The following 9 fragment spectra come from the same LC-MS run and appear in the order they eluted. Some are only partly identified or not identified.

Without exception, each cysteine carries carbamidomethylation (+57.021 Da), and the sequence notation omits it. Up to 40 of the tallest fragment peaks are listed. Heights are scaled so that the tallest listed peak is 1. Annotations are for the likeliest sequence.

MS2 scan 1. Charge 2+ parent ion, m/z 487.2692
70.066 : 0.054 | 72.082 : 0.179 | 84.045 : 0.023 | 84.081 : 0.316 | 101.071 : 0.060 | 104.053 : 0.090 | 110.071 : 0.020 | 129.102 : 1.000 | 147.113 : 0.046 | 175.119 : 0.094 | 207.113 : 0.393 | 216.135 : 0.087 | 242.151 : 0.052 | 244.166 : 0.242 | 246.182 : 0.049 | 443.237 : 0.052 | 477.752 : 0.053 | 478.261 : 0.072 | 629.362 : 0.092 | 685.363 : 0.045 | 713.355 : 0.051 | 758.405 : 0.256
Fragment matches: 147.113 is y1, 244.166 is y2, 629.362 is y7, 758.405 is y8, 216.135 is b2, 129.102 is y1-H2O, 713.355 is b8-NH3, 478.261 is parent-H2O^2+, 70.066 is imm(P), 84.045 is imm(E-H2O), 84.081 is imm(K-NH3)
Suggested sequence: SKEGLGSAPK [90%]
Molecular formula: C41H72N12O15
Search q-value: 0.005

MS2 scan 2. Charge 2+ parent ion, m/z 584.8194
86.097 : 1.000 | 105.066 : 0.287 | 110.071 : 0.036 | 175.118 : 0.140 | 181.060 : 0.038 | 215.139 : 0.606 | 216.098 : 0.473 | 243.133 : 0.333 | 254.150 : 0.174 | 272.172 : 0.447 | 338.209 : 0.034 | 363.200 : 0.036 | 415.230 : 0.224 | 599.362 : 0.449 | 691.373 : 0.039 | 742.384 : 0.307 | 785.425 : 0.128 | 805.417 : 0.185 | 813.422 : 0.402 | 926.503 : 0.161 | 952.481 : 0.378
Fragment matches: 415.230 is y4, 742.384 is y8, 813.422 is y9, 926.503 is y10, 243.133 is b2, 338.209 is b3-H2O, 215.139 is a2, 254.150 is internal-VGP, 86.097 is imm(L/I)
Suggested sequence: EIIAGNGVGPNK [90%]
Molecular formula: C50H85N15O17
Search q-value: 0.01

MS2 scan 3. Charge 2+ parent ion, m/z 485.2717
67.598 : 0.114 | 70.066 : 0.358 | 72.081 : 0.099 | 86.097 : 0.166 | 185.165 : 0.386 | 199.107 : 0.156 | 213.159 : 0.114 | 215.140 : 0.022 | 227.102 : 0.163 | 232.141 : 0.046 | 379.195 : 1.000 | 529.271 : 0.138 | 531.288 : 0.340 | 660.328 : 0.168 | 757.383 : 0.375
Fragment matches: 232.141 is y2, 531.288 is y5, 660.328 is y6, 757.383 is y7, 379.195 is y7^2+, 213.159 is b2, 185.165 is a2, 199.107 is internal-PE-CO, 227.102 is internal-PE, 70.066 is imm(P), 72.081 is imm(V), 86.097 is imm(L/I)
Suggested sequence: LVPEGIEGR [85%]; or anything else [15%]
Molecular formula: C42H72N12O14
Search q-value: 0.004

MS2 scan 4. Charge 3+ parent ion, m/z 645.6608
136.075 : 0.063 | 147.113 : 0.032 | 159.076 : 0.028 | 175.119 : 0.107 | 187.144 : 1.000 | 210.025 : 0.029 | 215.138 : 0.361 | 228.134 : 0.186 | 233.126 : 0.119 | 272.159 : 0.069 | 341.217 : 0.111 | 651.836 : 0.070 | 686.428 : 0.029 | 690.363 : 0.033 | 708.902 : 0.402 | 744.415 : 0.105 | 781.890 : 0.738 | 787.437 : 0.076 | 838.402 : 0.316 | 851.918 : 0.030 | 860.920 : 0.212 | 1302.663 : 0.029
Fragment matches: 147.113 is y1, 787.437 is y8, 1302.663 is y13, 651.836 is y13^2+, 781.890 is y15^2+, 860.920 is y17^2+, 215.138 is b2, 272.159 is b3, 851.918 is y17-H2O^2+, 187.144 is a2, 159.076 is internal-GT, 136.075 is imm(Y)
Suggested sequence: TLGTPYTDADIAGARDAVK [80%]; or anything else [20%]

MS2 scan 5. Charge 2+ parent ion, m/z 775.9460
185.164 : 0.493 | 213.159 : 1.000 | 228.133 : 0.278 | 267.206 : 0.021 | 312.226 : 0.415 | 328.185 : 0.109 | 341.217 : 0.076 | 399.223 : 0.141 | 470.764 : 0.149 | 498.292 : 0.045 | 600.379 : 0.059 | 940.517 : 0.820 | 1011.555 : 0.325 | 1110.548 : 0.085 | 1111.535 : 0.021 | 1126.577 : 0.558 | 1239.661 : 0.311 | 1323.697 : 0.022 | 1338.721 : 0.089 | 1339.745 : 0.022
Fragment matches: 600.379 is y5, 940.517 is y8, 470.764 is y8^2+, 1011.555 is y9, 1126.577 is y10, 1239.661 is y11, 1338.721 is y12, 213.159 is b2, 312.226 is b3, 185.164 is a2, 328.185 is internal-VID, 399.223 is internal-VIDA
Suggested sequence: VLVIDAPQDLQIAR [85%]; or anything else [15%]
Molecular formula: C69H119N19O21
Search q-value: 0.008

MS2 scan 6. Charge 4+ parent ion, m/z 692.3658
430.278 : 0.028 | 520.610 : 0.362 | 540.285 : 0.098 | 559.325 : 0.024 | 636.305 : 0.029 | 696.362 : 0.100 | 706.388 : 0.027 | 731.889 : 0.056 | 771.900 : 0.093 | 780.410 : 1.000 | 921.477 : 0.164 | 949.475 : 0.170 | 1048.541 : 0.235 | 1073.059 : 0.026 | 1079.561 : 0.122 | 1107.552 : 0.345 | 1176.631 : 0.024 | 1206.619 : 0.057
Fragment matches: 430.278 is y4, 559.325 is y5, 706.388 is y6, 949.475 is y8, 1048.541 is y9, 1176.631 is y10, 696.362 is y12^2+, 731.889 is y13^2+, 780.410 is y14^2+, 520.610 is y14^3+, 921.477 is b9, 1107.552 is b10, 1206.619 is b11, 771.900 is y14-NH3^2+, 1079.561 is a10
Suggested sequence: VAQLHIDSGWVPANTKVNEFEAAIR as its M+1 isotope [90%]
Molecular formula: C124H193N35O37

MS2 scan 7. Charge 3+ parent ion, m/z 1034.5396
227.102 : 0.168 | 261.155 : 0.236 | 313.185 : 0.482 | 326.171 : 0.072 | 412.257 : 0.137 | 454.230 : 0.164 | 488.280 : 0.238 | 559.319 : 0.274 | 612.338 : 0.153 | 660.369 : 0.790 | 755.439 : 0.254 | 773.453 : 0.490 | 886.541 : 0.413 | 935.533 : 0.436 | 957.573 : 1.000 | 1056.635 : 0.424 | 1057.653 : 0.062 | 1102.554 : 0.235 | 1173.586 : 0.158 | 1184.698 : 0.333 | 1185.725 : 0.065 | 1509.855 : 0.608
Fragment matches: no assignments
Suggested sequence: no reliable match

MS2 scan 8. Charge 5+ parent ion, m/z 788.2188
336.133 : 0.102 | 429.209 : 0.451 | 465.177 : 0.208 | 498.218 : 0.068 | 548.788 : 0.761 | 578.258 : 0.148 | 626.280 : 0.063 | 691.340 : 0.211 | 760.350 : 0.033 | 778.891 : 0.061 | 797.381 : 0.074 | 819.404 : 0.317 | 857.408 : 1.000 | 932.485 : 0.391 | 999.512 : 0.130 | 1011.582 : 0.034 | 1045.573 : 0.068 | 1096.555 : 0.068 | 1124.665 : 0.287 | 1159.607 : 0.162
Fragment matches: no assignments
Suggested sequence: no reliable match

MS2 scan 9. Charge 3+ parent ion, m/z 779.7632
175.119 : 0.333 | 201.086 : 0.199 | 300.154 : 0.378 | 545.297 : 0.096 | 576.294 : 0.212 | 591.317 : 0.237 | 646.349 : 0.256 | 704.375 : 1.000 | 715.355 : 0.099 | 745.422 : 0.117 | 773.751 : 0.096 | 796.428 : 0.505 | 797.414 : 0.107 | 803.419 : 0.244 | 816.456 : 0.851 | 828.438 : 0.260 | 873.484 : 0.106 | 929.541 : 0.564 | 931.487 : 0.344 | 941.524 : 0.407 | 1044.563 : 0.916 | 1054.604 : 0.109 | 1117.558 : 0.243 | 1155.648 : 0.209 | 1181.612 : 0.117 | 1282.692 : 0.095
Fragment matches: 175.119 is y1, 646.349 is y6, 745.422 is y7, 816.456 is y8, 929.541 is y9, 1044.563 is y10, 1181.612 is y11, 591.317 is y11^2+, 1282.692 is y12, 715.355 is b6, 828.438 is b7, 941.524 is b8, 1054.604 is b9, 1155.648 is b10, 704.375 is b12^2+, 796.428 is b14^2+, 773.751 is parent-NH3^3+, 201.086 is internal-AE, 300.154 is internal-DLA
Suggested sequence: ERNMALILITHDLAVVAETAR as its M+1 isotope [90%]
Molecular formula: C101H174N30O31S

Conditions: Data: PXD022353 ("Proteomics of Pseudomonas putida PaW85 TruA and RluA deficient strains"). Sample origin: Pseudomonas putida KT2440. Sample details: strain: PaW85 (KT2440 isogenic); material: whole cells; genotype: truA deletion; medium: M9 glucose + casamino acids; time: mid-log phase. The peptides come from proteins digested with trypsin. Tandem mass spectra were obtained on LTQ Orbitrap XL.